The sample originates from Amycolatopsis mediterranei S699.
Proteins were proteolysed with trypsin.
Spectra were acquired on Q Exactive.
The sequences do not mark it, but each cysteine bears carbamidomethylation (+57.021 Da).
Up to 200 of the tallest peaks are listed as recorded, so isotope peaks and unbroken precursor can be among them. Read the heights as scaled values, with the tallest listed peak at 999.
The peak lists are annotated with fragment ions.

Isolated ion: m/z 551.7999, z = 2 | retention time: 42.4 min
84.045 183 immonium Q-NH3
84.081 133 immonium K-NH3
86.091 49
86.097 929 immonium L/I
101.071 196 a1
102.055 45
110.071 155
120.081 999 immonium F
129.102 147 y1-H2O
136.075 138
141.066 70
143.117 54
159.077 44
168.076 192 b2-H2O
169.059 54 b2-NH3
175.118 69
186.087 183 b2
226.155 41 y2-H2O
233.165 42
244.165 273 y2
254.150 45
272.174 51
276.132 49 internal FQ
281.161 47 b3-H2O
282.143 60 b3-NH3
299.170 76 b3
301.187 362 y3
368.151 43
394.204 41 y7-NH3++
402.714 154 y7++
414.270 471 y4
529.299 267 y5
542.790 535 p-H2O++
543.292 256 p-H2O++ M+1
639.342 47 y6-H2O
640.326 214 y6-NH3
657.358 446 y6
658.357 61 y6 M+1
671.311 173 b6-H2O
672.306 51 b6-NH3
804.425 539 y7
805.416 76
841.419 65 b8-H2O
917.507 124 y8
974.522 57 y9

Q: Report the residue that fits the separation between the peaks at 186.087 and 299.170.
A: The gap equals 113.083 and corresponds to leucine or isoleucine (L/I), which has a residue mass of 113.084.

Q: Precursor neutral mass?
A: From (m/z − 1.00728) × 2 we get 1101.585 Da.

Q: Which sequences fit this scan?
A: QGLFQDLGPK
Reliability: 0.99